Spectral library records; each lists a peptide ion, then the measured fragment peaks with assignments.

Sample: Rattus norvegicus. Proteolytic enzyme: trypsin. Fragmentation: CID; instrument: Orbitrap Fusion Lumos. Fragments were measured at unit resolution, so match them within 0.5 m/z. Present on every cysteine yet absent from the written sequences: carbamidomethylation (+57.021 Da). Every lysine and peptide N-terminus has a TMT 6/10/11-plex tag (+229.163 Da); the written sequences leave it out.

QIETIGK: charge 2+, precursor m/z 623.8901
230.19 [204]
242.18 [67]
358.19 [146] [b1]
376.26 [120] [y1]
409.23 [224]
433.17 [109] [y2]
444.80 [266]
471.30 [97] [b2]
473.15 [52]
480.22 [133]
486.75 [54]
494.32 [384]
500.82 [110]
502.79 [52]
507.31 [95]
540.98 [52]
544.38 [159]
545.11 [55]
546.46 [80] [y3]
557.53 [121]
558.45 [999]
567.29 [234]
579.23 [148]
580.23 [117]
584.46 [74]
591.82 [67]
592.44 [101]
597.09 [60]
600.42 [147] [b3]
601.72 [190]
602.61 [364]
607.20 [54]
607.94 [73]
612.11 [93]
615.04 [790] [prec-H2O(2+)]
616.01 [52]
618.11 [54]
647.44 [118] [y4]
663.34 [74]
667.36 [140]
668.36 [122]
701.58 [74]
730.86 [53]
734.43 [63]
740.32 [66]
776.40 [138] [y5]
777.89 [52]
791.38 [94]
814.56 [60] [b5]
857.74 [66]
871.39 [95] [b6]
888.57 [93]
889.48 [219] [y6]
902.34 [84]
918.61 [108]
959.49 [71]
987.65 [218]
1017.51 [142]
1072.56 [62]
1088.62 [489]
1089.61 [317]
1090.57 [130]
1091.59 [59]
1092.65 [114]
How sure: 95%

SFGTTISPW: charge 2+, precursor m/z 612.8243
188.11 [24]
205.10 [25] [y1]
302.15 [534] [y2]
389.12 [430] [y3]
390.36 [84]
422.07 [33]
442.28 [46]
443.25 [45]
465.16 [28]
472.11 [33]
490.71 [46]
496.76 [31]
497.55 [30]
501.92 [30]
536.06 [50]
548.29 [34]
551.83 [31]
555.30 [26]
556.16 [48]
562.48 [25]
563.35 [146]
565.51 [37]
579.71 [113]
583.33 [27]
584.37 [33]
587.63 [31]
597.09 [83]
597.86 [56]
598.86 [60]
600.31 [32]
601.26 [30]
602.33 [24]
603.62 [260]
606.65 [183]
631.52 [24]
640.02 [29]
641.10 [68]
642.38 [88]
643.36 [93]
644.38 [65]
654.07 [27]
675.19 [40]
687.74 [24]
688.50 [64]
697.58 [41]
723.33 [25] [b5]
779.43 [48]
780.42 [90]
781.45 [76]
782.26 [24]
831.24 [39]
835.69 [25]
836.46 [740] [b6]
837.39 [32] [b6 M+1]
842.42 [36]
843.46 [80]
844.57 [72]
923.55 [999] [b7]
942.47 [55]
943.61 [33]
944.52 [28]
1055.64 [46]
1056.62 [51]
1057.58 [27]
How sure: 85%

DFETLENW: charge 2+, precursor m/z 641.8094
188.12 [23]
205.11 [36] [y1]
263.14 [228]
285.03 [15]
302.15 [31] [y2-NH3]
319.14 [86] [y2]
376.25 [19]
409.27 [16]
410.23 [28]
413.21 [19]
418.20 [19]
430.16 [20]
448.19 [37] [y3]
482.75 [74]
510.70 [55]
528.28 [65]
529.30 [16]
530.93 [23]
536.60 [20]
537.23 [15]
538.66 [16]
539.89 [45]
550.83 [43]
558.38 [14]
559.34 [46]
561.21 [26] [y4]
568.20 [33]
575.68 [15]
576.40 [15]
577.36 [14]
581.35 [17]
585.13 [35]
590.44 [17]
592.25 [18]
597.38 [24]
606.25 [15]
609.89 [37]
611.15 [15]
613.39 [199]
614.50 [15]
615.62 [14]
618.10 [14]
618.97 [59]
619.90 [18]
621.27 [43] [b3]
623.63 [42]
624.27 [53]
627.59 [29]
632.63 [104]
633.30 [999] [prec-H2O(2+)]
662.31 [23] [y5]
672.47 [14]
722.32 [51] [b4]
774.27 [15]
835.41 [151] [b5]
836.10 [16]
873.41 [52]
964.48 [297] [b6]
965.33 [16] [b6 M+1]
1020.53 [599]
1021.64 [28]
1078.55 [197] [b7]
1079.47 [85] [b7 M+1]
1135.50 [16]
How sure: 99%

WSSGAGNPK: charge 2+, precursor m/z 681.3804
230.16 [310]
376.26 [82] [y1]
388.20 [110] [a1]
416.23 [292] [b1]
473.32 [999] [y2]
475.17 [51] [a2]
503.26 [213] [b2]
504.31 [56] [b2 M+1]
562.23 [48] [a3]
572.01 [65]
587.34 [75] [y3]
590.25 [138] [b3]
602.44 [58]
606.87 [74]
615.46 [70]
617.45 [78]
618.25 [51]
625.48 [74]
644.43 [287] [y4]
647.32 [133] [b4]
648.79 [145]
649.47 [530]
650.55 [45]
655.22 [45]
657.38 [68]
659.15 [71]
660.11 [381]
663.31 [91]
664.19 [92]
665.24 [79]
666.42 [111]
669.86 [53]
672.35 [575] [prec-H2O(2+)]
672.98 [354]
675.20 [99]
690.21 [61]
712.29 [48]
713.16 [98]
715.32 [107] [y5]
718.41 [197] [b5]
769.37 [134]
772.42 [228] [y6]
773.33 [46] [y6 M+1]
775.29 [122] [b6]
792.38 [74]
793.28 [46]
855.89 [72]
859.46 [290] [y7]
861.47 [120] [a7]
889.45 [927] [b7]
890.49 [72] [b7 M+1]
928.51 [54] [y8-H2O]
934.72 [47]
942.78 [73]
946.56 [779] [y8]
947.61 [58] [y8 M+1]
986.57 [44] [b8]
1004.47 [105]
1132.61 [289]
1186.66 [78]
1203.65 [919]
1204.59 [299]
1205.61 [169]
1207.72 [86]
How sure: 99%

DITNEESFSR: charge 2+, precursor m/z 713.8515
230.22 [47]
345.24 [178] [b1]
376.24 [99]
430.29 [37] [a2]
458.23 [116] [b2]
496.23 [368] [y4]
500.49 [47]
550.09 [393]
559.23 [70] [b3]
565.02 [36]
565.89 [41]
567.63 [61]
585.64 [61]
599.59 [999]
618.75 [42]
621.10 [37]
622.04 [37]
625.19 [233] [y5]
631.23 [57]
635.86 [42]
642.46 [44]
654.04 [38]
660.33 [47]
664.76 [39]
666.73 [56]
673.27 [134] [b4]
674.54 [43]
675.91 [45]
680.70 [63]
681.98 [120]
683.03 [44]
686.59 [60]
687.41 [121]
688.53 [51]
689.88 [47]
691.94 [149]
692.95 [154]
695.20 [93]
695.91 [189]
697.12 [92]
697.97 [47]
699.04 [89]
701.63 [93]
703.94 [61]
705.01 [733] [prec-H2O(2+)]
744.18 [37]
754.25 [52] [y6]
774.21 [59]
802.40 [355] [b5]
868.37 [96] [y7]
894.01 [44]
903.40 [74] [a6]
931.43 [377] [b6]
969.41 [176] [y8]
1000.38 [42] [b7-H2O]
1018.53 [135] [b7]
1082.47 [249] [y9]
1165.48 [79] [b8]
1197.67 [82]
1198.66 [81]
1252.57 [54] [b9]
1268.56 [309]
1269.58 [119]
1270.59 [84]
How sure: 99%